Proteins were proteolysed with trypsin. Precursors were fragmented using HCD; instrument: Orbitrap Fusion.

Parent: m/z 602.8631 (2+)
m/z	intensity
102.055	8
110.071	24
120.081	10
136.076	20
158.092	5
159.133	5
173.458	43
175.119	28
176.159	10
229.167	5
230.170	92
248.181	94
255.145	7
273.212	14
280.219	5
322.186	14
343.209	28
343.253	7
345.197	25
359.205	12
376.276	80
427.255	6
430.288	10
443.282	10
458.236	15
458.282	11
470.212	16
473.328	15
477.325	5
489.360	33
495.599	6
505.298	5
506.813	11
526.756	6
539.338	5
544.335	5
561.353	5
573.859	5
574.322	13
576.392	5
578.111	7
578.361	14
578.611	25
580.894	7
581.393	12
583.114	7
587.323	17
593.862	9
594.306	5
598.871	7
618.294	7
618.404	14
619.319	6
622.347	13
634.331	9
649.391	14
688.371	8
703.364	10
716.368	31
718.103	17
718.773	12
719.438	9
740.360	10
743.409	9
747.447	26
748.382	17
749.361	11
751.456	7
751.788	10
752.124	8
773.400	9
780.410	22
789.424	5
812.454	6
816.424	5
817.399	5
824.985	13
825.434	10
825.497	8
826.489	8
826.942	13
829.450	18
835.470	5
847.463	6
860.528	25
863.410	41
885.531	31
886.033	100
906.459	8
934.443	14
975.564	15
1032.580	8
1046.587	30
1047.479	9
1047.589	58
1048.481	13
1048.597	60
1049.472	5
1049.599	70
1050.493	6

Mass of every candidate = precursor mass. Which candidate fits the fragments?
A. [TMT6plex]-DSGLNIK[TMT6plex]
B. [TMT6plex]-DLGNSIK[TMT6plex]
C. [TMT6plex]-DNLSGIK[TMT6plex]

[TMT6plex]-DLGNSIK[TMT6plex], labeled B.

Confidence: high
Peak assignments: 230.170 (intact tag) | 345.197 (b1+) | 376.276 (y1+) | 430.288 (a2+) | 458.282 (b2+) | 489.360 (y2+) | 576.392 (y3+) | 593.862 (precursor-H2O++) | 716.368 (b5+) | 747.447 (y5+) | 829.450 (b6+) | 860.528 (y6+)